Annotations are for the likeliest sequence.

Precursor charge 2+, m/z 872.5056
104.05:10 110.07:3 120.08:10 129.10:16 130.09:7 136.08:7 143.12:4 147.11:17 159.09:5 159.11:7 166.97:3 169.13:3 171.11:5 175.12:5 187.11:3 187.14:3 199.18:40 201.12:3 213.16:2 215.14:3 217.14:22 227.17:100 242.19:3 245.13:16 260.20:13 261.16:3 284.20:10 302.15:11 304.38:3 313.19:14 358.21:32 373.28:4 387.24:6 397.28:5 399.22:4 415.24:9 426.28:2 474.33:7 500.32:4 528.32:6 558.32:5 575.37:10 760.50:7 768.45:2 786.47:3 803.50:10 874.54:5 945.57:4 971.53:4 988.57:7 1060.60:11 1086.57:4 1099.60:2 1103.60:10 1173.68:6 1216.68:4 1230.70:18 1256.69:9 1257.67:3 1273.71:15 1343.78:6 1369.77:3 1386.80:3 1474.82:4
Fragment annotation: 147.11 (y1); 260.20 (y2); 373.28 (y3); 474.33 (y4); 575.37 (y5); 803.50 (y7); 874.54 (y8); 988.57 (y9); 1103.60 (y10); 1216.68 (y11); 1273.71 (y12); 1386.80 (y13); 227.17 (b2); 358.21 (b3); 528.32 (b5); 129.10 (y1-18); 130.09 (y1-17); 242.19 (y2-18); 786.47 (y7-17); 1086.57 (y10-17); 1256.69 (y12-17); 1369.77 (y13-17); 199.18 (a2); 143.12 (int. LG-28); 171.11 (int. LG); 187.14 (int. TI-28); 215.14 (int. TI); 217.14 (int. LM-28); 245.13 (int. LM); 284.20 (int. LGL); 302.15 (int. MLG); 399.22 (int. LGLD); 415.24 (int. LMLG); 104.05 (Imm-M)
Interpretation: LLMLGLDNAGK[+43.0058]TTILK, 90%
PTMs: carbamylation on K11
Chemical formula: C77H138N20O23S
Calculated monoisotopic mass: 1742.9964 Da
Intensity explained: 73%
Cleavages seen: 13 of 15
Source protein: ADP-ribosylation factor-like protein 3 (PCOR1329_LOCUS26770, A0ABN9S5X4)
Location: 19-34
Observed mass: 1742.997 Da
Residues the ladder does not order: G10-K11

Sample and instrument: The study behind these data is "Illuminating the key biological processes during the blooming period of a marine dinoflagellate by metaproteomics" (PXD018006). The biological material was derived from Prorocentrum donghaiense. Proteolysis was carried out with trypsin. Spectra were recorded on Q Exactive HF using HCD fragmentation.